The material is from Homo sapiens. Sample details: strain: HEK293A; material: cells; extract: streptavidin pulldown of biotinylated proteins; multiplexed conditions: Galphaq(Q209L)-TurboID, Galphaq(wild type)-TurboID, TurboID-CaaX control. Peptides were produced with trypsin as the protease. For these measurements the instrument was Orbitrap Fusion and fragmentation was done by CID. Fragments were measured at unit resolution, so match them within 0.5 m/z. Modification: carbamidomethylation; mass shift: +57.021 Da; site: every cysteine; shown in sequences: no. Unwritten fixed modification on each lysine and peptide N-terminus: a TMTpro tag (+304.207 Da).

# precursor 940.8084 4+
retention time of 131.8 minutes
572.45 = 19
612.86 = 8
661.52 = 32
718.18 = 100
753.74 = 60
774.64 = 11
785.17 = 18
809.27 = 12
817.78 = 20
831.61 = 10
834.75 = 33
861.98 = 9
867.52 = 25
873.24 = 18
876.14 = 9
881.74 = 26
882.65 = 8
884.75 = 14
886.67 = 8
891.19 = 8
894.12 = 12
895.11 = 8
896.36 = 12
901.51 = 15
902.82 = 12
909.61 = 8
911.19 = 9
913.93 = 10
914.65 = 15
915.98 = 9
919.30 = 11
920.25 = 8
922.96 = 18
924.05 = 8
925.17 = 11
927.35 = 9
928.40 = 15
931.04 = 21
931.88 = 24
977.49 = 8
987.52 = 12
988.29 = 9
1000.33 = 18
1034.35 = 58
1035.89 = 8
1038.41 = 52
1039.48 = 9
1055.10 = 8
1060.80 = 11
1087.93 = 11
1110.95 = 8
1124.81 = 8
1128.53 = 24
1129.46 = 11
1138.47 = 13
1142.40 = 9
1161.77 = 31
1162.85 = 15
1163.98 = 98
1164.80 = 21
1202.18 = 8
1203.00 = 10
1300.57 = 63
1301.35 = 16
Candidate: IIQTAQTTPVQTVTIVQQAPLGQHQLPIK 99%
Error: +3.6 ppm; Matched intensity: 49%; Cleavages seen: 14 of 28; Protein: Forkhead box protein K2 (FOXK2, Q01167); Location: 545-573; Neutral mass: 3759.204 Da; Order not shown by the fragments: I1-A5, Q6-T7, P9-V10, P20-Q25, P27-K29
Identified fragments: 661.52 -> y3; 718.18 -> y10^2; 753.74 -> y11^2; 774.64 -> y4; 831.61 -> b5; 881.74 -> y13^2; 894.12 -> b14^2; 931.04 -> y14^2; 987.52 -> y15^2; 1000.33 -> b16^2; 1038.41 -> y16^2; 1060.80 -> b7; 1087.93 -> y17^2; 1138.47 -> y18^2; 1161.77 -> b8; 1162.85 -> b8 M+1; 1163.98 -> b19^2; 1202.18 -> y19^2; 1300.57 -> y21^2